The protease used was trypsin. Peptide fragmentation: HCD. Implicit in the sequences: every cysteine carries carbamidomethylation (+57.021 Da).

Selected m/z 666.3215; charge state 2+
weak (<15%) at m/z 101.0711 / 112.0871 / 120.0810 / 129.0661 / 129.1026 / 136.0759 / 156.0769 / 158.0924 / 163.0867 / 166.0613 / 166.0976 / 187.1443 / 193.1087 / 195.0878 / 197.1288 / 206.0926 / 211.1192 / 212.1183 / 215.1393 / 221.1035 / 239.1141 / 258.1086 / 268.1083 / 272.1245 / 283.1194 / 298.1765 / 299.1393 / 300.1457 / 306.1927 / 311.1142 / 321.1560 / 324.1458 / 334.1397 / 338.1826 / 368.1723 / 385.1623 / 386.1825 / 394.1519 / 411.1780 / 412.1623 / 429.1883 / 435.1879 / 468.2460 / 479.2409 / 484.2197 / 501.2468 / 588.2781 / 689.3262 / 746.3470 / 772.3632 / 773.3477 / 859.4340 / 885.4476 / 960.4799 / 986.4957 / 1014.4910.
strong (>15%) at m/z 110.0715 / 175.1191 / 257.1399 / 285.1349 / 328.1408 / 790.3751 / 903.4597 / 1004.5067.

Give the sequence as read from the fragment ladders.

Neutral precursor mass: 1330.628 Da, from m/z 666.3215 at charge 2+.

y-ion ladder, read starting at the C-terminus, from H2O plus a proton (19.018):
y1 175.1191: +156.1013 = R
y2 338.1826: +163.0635 = Y
y3 501.2468: +163.0642 = Y
y4 588.2781: +87.0313 = S
y5 689.3262: +101.0481 = T
y6 790.3751: +101.0489 = T
y7 903.4597: +113.0846 = L/I
y8 1004.5067: +101.0470 = T
Whole peptide (MH+) minus the last y ion: 327.13 = a stretch of undetermined residues

b series, N-terminal residue first, counted from a proton (1.007):
b 328.1408: +327.1335 = a stretch of undetermined residues
b 429.1883: +101.0475 = T

These singly charged ions give only part of the sequence: <gap 327.1335>TLTTSYYR. Mass does not tell L from I, so L stands for either.

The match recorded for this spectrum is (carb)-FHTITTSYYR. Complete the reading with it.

327.1335 = (carb)-FH (calculated 327.133)
Total: 1330.631 Da calculated, 1330.628 Da from the precursor.

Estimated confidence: 99%
Ion assignments:
- 110.0715: immonium H
- 1004.5067: y8
- 903.4597: y7
- 790.3751: y6
- 328.1408: b2
- 175.1191: y1
- 239.1141: HT internal
- 136.0759: immonium Y
- 321.1560: y2-NH3
- 689.3262: y5
- 411.1780: b3-H2O
- 429.1883: b3
- 986.4957: y8-H2O
- 120.0810: immonium F
- 158.0924: y1-NH3
- 484.2197: y3-NH3
- 588.2781: y4
- 215.1393: TI internal
- 187.1443: TI-CO internal
- 300.1457: a2
- 338.1826: y2
- 211.1192: HT-CO internal
- 221.1035: HT-H2O internal
- 501.2468: y3
- 163.0867: a1
- 197.1288: TI-H2O internal
- 772.3632: y6-H2O
- 885.4476: y7-H2O
- 112.0871: immonium R-NH3
- 773.3477: y6-NH3